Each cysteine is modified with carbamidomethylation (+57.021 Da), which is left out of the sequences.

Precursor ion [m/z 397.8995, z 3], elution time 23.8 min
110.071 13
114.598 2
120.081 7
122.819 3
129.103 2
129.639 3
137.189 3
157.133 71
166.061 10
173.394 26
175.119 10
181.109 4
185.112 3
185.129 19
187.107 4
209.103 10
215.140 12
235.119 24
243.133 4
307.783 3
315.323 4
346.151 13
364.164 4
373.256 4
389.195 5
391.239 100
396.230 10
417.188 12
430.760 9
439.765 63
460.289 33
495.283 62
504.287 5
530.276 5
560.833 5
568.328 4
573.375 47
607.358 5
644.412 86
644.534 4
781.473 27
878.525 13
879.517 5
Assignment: ALEPHAISVVR [99%]
Elemental formula: C53H90N16O15
Share of listed intensity explained: 85%
Bonds covered: 9 of 10
Source protein: Phosphoglucosamine mutase (glmM, A0A0D8FWV7)
Location: 286-296
Measured neutral mass: 1190.677 Da
Order taken from the database: none
Peak identities:
391.24	y7++
644.41	y6
157.13	a2
439.77	y8++
495.28	y9-H2O++
573.38	y5
460.29	y4
781.47	y7
235.12	PH internal
185.13	b2
110.07	imm H
346.15	EPH-H2O internal
878.53	y8
215.14	LE-CO internal
209.10	HA internal
175.12	y1
430.76	y8-H2O++
530.28	b5-H2O
504.29	y9++
560.83	y10++
243.13	LE internal
181.11	HA-CO internal
364.16	EPH internal
373.26	y3
187.11	SV internal

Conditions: The biological material was derived from Ferrimicrobium acidiphilum DSM 19497. Conditions of this sample: run type: fraction series; strain: DSM 19497; material: cells; fraction: basic reverse phase fraction 09. The digestion used trypsin. Acquired on Orbitrap Fusion with HCD.